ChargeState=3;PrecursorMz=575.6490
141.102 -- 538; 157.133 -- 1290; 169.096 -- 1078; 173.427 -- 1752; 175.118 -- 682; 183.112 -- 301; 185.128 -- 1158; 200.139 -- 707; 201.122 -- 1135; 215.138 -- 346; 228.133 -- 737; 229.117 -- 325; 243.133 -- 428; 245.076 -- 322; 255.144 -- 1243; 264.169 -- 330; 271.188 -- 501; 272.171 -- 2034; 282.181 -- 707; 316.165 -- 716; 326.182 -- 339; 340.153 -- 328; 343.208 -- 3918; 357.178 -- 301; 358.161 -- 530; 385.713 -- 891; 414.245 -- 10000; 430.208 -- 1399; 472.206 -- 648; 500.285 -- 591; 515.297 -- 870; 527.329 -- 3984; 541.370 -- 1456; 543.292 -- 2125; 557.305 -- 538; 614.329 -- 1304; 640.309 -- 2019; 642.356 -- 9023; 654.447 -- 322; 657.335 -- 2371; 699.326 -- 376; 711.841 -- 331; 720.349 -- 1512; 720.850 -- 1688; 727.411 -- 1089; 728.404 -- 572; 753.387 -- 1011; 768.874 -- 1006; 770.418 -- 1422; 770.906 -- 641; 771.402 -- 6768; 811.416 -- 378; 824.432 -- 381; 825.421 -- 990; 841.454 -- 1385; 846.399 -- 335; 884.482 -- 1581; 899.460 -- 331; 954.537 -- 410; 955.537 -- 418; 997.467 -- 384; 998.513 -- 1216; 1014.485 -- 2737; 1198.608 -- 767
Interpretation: IAPAFGGINLEDIAAPR, probability 0.99
Modifications: none
Chemical formula: C78H125N21O23
Calculated mass: 1723.9257 Da
Error: -0.3 ppm
Matched intensity: 72%
Bonds covered: 14 of 16
Neutral mass: 1723.925 Da
Residues the ladder does not order: I1-A2, A4-F5
Ions assigned: int AP-CO = 141.10, a2 = 157.13, int AP = 169.10, y1 = 175.12, b2 = 185.13, int IN-CO = 200.14, int DI-CO = 201.12, int LE-CO = 215.14, int IN = 228.13, int DI = 229.12, int LE = 243.13, int ED = 245.08, y2-NH3 = 255.14, y5^2 = 264.17, y2 = 272.17, b3 = 282.18, int PAF = 316.17, y3-NH3 = 326.18, y3 = 343.21, int NLE = 357.18, int LED = 358.16, y4 = 414.25, int PAFGG = 430.21, int NLED = 472.21, b5 = 500.29, y5 = 527.33, int PAFGGI = 543.29, b6 = 557.31, b7 = 614.33, y6 = 642.36, b8 = 727.41, y7-H2O = 753.39, y15^2 = 770.91, y7 = 771.40, b9-NH3 = 824.43, b9 = 841.45, y8 = 884.48, b10 = 954.54, b10 13C = 955.54, b12 = 1198.61

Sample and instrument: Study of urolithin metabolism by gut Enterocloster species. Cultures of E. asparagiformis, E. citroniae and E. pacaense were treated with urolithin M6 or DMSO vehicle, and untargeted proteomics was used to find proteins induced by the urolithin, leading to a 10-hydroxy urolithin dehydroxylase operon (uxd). Experimental condition: material: cell lysate; treatment: vehicle (DMSO); time: 4 h. Proteolysis was carried out with trypsin. Analysis was carried out on Orbitrap Fusion.